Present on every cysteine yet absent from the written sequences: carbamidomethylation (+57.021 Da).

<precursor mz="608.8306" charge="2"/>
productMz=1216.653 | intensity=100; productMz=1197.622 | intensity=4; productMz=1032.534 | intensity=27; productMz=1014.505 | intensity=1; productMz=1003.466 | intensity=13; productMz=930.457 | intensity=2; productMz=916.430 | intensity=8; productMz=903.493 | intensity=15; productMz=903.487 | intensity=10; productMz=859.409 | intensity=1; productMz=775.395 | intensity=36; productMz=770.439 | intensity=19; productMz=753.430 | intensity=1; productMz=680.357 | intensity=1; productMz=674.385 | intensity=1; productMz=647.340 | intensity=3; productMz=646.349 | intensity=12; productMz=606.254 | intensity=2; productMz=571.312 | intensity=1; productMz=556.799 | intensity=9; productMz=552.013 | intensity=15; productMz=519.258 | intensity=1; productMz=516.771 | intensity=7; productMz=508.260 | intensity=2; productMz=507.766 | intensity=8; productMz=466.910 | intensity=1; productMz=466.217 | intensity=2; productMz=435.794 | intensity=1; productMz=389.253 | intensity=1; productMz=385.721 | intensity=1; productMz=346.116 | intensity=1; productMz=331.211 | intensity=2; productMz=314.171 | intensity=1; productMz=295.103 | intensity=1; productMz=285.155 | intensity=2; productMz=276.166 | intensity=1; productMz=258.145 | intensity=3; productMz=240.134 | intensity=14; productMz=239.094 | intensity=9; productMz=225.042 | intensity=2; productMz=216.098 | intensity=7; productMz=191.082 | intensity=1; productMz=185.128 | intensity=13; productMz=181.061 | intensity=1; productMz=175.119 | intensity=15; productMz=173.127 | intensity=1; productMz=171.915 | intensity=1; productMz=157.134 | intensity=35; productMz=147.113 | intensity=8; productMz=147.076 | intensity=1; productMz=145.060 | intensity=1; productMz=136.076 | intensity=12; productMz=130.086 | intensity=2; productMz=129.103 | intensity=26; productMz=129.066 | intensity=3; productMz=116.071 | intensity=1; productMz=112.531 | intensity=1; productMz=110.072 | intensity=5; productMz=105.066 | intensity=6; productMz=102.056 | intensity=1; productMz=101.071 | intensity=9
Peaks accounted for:
Imm-Q: 101.07
Imm-E: 102.06
a2: 157.13
y1: 175.12
b2: 185.13
y2: 276.17
b3: 314.17
y3: 389.25
y8-H2O^2: 507.77
y8-NH3^2: 508.26
y8^2: 516.77
b5: 571.31
y5: 646.35
y6: 775.40
y7: 903.49
y8: 1032.53
parent: 1216.65
Suggested sequence: AIEKEEQLTR
Estimated probability: 0.99
Modified residues: none; Monoisotopic mass: 1215.6459 Da; Error: +0.6 ppm; Protein match: SET domain-containing protein (Tb09.211.1620, Q38DZ4); Protein positions: 205-214; Organism: Trypanosoma brucei; Order not shown by the fragments: A1-I2, E6-Q7

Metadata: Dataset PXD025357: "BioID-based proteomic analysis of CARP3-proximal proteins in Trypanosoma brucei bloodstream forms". Organism of origin: Trypanosoma brucei. Experimental condition: material: cells; time: bloodstream form. Protease for the digest: trypsin. Measurements were performed with Q Exactive as the instrument. Charge deconvolution was applied to those fragments whose charge was readable.